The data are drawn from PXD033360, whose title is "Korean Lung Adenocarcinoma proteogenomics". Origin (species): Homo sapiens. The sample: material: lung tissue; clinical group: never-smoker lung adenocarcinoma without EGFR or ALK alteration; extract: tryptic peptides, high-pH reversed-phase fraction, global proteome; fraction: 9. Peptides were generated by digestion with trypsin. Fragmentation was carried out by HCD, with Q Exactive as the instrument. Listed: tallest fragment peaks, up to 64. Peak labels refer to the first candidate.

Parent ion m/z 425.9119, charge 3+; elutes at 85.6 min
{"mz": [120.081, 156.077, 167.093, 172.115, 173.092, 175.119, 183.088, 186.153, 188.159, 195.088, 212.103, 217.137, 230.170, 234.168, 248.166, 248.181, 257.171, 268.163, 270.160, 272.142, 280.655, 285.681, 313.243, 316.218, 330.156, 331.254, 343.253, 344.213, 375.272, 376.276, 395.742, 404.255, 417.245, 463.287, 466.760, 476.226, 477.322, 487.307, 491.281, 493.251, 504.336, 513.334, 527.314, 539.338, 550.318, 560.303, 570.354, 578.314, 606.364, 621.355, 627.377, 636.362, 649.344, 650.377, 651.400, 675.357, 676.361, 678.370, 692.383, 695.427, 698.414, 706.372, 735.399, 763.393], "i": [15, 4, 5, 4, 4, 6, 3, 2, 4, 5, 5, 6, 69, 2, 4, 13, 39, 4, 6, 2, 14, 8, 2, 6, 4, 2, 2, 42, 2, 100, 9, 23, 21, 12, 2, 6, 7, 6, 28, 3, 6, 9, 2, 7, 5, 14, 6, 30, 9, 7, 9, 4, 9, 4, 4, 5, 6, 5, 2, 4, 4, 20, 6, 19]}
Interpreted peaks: [(376.276, "y1"), (230.170, "cleaved tag"), (344.213, "b1"), (257.171, "y2^2"), (578.314, "b3"), (491.281, "b2"), (706.372, "b5"), (763.393, "b6"), (120.081, "F immonium"), (560.303, "b3-H2O"), (463.287, "a2"), (627.377, "y4"), (513.334, "y2"), (649.344, "b4"), (285.681, "y3^2"), (621.355, "a4"), (316.218, "a1"), (735.399, "a6"), (570.354, "y3"), (167.093, "int. GH-CO"), (550.318, "a3"), (195.088, "int. GH"), (698.414, "y5"), (466.760, "y7^2")]
Suggested sequence: (tmt)-NFSAGGHK(tmt) (99%)
PTMs: a TMT 6/10/11-plex tag on the N-terminus and a TMT 6/10/11-plex tag on K8; Elemental formula: C51[13C]8H92N14[15N]2O15; Theoretical neutral mass: 1274.7137 Da; Mass error: +0.1 ppm; Matched intensity: 67%; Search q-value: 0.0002; From protein: Non-selective voltage-gated ion channel VDAC3 (VDAC3, Q9Y277); Protein positions: 267-274; Protein's organism: Homo sapiens; Precursor neutral mass: 1274.714 Da; Residues whose order the peaks leave open: none